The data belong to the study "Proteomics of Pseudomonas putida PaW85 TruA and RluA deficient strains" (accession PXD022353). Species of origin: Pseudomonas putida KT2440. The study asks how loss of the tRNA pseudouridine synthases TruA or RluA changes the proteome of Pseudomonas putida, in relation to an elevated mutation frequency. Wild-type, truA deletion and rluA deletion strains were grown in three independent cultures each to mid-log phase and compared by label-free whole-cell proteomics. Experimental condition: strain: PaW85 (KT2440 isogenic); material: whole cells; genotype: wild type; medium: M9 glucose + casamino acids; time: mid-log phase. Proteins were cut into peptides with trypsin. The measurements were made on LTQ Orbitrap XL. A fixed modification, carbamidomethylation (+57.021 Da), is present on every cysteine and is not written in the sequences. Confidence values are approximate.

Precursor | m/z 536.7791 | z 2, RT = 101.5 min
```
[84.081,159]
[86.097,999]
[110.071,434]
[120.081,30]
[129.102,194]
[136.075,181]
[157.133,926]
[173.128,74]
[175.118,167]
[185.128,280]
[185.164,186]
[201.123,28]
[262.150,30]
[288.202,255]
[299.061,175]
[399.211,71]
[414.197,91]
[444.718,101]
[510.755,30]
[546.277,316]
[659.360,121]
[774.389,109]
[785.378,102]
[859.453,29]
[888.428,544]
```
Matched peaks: Imm-L/I = 86.097; Imm-H = 110.071; Imm-F = 120.081; a2 = 157.133; y1 = 175.118; b2 = 185.128; y2 = 262.150; y3 = 399.211; b4 = 414.197; y7^2 = 444.718; y4 = 546.277; y5 = 659.360; y6 = 774.389; y7 = 888.428
Putative peptide: AINDIFHSR (prob. 0.99)
Modifications: none | Backbone bonds with an ion: 7 of 8 | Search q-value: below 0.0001 | Protein: Tetratricopeptide repeat protein (PP_1787, Q88LY9) | Residues whose order the peaks leave open: A1-I2